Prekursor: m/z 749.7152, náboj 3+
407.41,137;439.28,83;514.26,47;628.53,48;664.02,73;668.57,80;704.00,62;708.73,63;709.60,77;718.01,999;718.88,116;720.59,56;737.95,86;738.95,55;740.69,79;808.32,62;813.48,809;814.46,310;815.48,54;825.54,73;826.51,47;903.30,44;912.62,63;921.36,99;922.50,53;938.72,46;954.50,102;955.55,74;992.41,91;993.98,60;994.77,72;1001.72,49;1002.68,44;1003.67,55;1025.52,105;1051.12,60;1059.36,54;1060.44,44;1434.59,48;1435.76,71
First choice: LESDFDTIATQNVPWQGVVK
Conf.: 90%
Alternatives: -
PTMs: none
Chemical formula: C101H155N25O33
Matched peaks: 407.41 [y7²⁺], 628.53 [y11²⁺], 664.02 [y12²⁺], 668.57 [b12²⁺], 718.01 [b13²⁺], 720.59 [y13²⁺], 808.32 [b7], 813.48 [y7], 814.46 [y7 13C], 903.30 [b8-H2O], 912.62 [y8], 921.36 [b8], 922.50 [b8 13C], 992.41 [b9], 993.98 [y18-H2O²⁺], 1051.12 [b19²⁺], 1434.59 [b13]

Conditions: Species in the dataset: Bathymodiolus thermophilus and Bathymodiolus azoricus. Conditions of this sample: material: gill tissue. The peptides come from proteins digested with trypsin. Expect fragment mass errors of up to 0.5 m/z.